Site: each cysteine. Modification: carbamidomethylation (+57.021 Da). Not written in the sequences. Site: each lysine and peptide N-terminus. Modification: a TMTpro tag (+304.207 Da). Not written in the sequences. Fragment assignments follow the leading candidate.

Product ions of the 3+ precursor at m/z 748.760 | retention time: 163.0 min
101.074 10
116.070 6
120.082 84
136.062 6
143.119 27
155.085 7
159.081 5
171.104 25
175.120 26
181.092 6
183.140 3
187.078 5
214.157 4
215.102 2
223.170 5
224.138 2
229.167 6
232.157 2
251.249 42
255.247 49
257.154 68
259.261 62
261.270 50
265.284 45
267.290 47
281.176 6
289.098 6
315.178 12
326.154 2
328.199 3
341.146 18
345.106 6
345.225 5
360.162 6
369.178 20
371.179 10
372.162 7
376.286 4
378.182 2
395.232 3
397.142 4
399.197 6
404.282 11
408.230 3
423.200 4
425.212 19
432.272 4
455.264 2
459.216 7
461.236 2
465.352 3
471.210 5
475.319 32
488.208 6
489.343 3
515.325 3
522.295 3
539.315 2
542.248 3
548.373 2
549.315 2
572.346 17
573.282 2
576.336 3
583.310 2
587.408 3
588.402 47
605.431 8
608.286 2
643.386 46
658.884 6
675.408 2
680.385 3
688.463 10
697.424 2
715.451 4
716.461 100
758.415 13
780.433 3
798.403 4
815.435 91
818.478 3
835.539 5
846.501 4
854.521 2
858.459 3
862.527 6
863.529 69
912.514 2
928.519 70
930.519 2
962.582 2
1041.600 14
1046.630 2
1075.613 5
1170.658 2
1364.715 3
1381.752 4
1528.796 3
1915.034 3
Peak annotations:
- 175.12: y1
- 345.23: y3
- 515.33: y5
- 572.35: y6
- 643.39: y7
- 758.42: y8
- 815.44: y9
- 928.52: y10
- 1041.60: y11
- 1381.75: y14
- 1528.80: y15
- 404.28: b1
- 475.32: b2
- 588.40: b3
- 716.46: b4
- 863.53: b5
- 1075.61: b7
- 328.20: y3-NH3
- 798.40: y9-NH3
- 576.34: y12-H2O^2+
- 1364.72: y14-NH3
- 846.50: b5-NH3
- 376.29: a1
- 688.46: a4
- 835.54: a5
- 341.15: internal PDQ
- 120.08: imm. F
Best hit: VALQFPDQLLGDAGAVAVR
Estimated probability: 99%
Calculated mass: 2243.2599 Da
Intensity explained: 49%
Bond coverage: 15 of 18
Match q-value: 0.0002
Precursor neutral mass: 2243.258 Da
Stretches of unproven order: P6-D7, A15-V16, A17-V18

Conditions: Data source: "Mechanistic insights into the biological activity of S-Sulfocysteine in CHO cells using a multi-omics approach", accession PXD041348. Biological source: Cricetulus griseus. Conditions of this sample: run type: fraction series; strain: CHO-K1 GS; material: cells; extract: tryptic peptides, high pH reversed-phase fraction; fraction: fraction 3. Protein digestion was performed with trypsin. The instrument in this experiment was timsTOF Pro.